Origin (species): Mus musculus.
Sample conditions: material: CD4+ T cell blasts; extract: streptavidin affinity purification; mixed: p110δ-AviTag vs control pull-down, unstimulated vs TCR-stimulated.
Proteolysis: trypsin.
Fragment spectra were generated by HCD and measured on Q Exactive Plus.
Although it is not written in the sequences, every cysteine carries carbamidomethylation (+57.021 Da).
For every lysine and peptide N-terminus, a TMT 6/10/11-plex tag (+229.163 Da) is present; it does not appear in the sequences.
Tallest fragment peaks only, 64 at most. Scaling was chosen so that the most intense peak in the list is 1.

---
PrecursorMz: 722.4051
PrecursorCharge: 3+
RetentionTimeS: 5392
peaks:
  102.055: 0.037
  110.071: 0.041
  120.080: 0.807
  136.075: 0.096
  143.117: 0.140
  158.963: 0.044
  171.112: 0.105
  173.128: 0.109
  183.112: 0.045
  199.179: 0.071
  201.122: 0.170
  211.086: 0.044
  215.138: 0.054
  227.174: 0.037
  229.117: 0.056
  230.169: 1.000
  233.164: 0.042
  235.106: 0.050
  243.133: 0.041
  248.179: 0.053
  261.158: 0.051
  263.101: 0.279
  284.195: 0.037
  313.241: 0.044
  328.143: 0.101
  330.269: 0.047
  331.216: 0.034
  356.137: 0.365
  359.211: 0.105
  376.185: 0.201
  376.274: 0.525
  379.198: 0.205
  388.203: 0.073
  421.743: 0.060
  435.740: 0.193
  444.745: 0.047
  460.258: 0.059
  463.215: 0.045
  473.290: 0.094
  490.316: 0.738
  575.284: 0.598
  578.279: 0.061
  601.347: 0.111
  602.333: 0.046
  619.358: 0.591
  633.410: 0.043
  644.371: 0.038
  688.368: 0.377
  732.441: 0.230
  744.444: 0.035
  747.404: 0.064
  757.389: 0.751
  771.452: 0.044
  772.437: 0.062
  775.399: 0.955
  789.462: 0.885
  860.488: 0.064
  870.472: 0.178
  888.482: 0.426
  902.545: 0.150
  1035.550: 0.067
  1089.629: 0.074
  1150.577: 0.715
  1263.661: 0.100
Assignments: 102.06 is imm(E) | 120.08 is imm(F) | 143.12 is int. IG-CO | 171.11 is int. IG | 173.13 is int. LS-CO | 183.11 is int. LS-H2O | 199.18 is int. LI-CO | 201.12 is int. LS | 215.14 is int. LE-CO | 227.17 is int. LI | 229.12 is int. DL | 230.17 is intact tag | 233.16 is int. IF-CO | 235.11 is int. FD-CO | 243.13 is int. LE | 261.16 is int. IF | 263.10 is int. FD | 284.20 is int. LIG | 331.22 is a1 | 359.21 is b1 | 376.19 is int. IFD | 376.27 is y1 | 460.26 is b2 | 463.22 is int. SIFD | 473.29 is y2-NH3 | 490.32 is y2 | 575.28 is b3 | 601.35 is y3-H2O | 602.33 is y3-NH3 | 619.36 is y3 | 688.37 is b4 | 732.44 is y4 | 747.40 is a5 | 757.39 is b5-H2O | 771.45 is y5-H2O | 772.44 is y5-NH3 | 775.40 is b5 | 789.46 is y5 | 860.49 is a6 | 870.47 is b6-H2O | 888.48 is b6 | 902.55 is y6 | 1035.55 is b7 | 1150.58 is b8 | 1263.66 is b9
Suggested sequence: ETDLSIFDLIGLENK, 99%
Modifications: only the fixed ones; Theoretical neutral mass: 2164.2033 Da; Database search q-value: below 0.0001; Taxon: Mus musculus; Neutral mass: 2164.193 Da; Order not fixed by the main ion series: none